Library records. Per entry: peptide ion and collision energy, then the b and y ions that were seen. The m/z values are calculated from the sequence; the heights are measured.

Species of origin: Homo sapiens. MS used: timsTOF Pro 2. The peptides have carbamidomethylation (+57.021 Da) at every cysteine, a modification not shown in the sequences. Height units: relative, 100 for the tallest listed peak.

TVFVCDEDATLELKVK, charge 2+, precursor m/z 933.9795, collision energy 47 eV
1) 1519.767=59 "y13"
2) 1420.699=84 "y12"
3) 1380.599=49 "b12"
4) 1260.668=52 "y11"
5) 1145.641=62 "y10"
6) 1138.472=82 "b10"
7) 1037.424=69 "b9"
8) 1016.599=98 "y9"
9) 966.387=37 "b8"
10) 901.572=66 "y8"
11) 830.535=29 "y7"
12) 729.487=76 "y6"
13) 616.403=62 "y5"
14) 607.291=86 "b5"
15) 487.360=94 "y4"
16) 447.260=43 "b4"
17) 374.276=95 "y3"
18) 348.192=100 "b3"

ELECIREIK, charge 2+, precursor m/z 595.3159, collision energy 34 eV
1) 1060.582=22 "y8"
2) 1043.519=45 "b8"
3) 947.498=100 "y7"
4) 930.435=45 "b7"
5) 818.455=64 "y6"
6) 801.392=24 "b6"
7) 658.425=19 "y5"
8) 545.341=66 "y4"
9) 532.207=8 "b4"
10) 389.239=35 "y3"
11) 260.197=47 "y2"
12) 243.134=67 "b2"

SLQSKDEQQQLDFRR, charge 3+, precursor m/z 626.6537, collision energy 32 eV
1) 1400.665=14 "b12"
2) 1090.575=19 "y8"
3) 852.421=41 "b14++"
4) 839.419=55 "y13++"
5) 775.390=80 "y12++"
6) 774.370=42 "b13++"
7) 731.873=39 "y11++"
8) 706.399=80 "y5"
9) 667.826=60 "y10++"
10) 659.336=27 "b6"
11) 610.313=100 "y9++"
12) 593.315=75 "y4"
13) 545.791=45 "y8++"
14) 478.288=45 "y3"
15) 239.648=60 "y3++"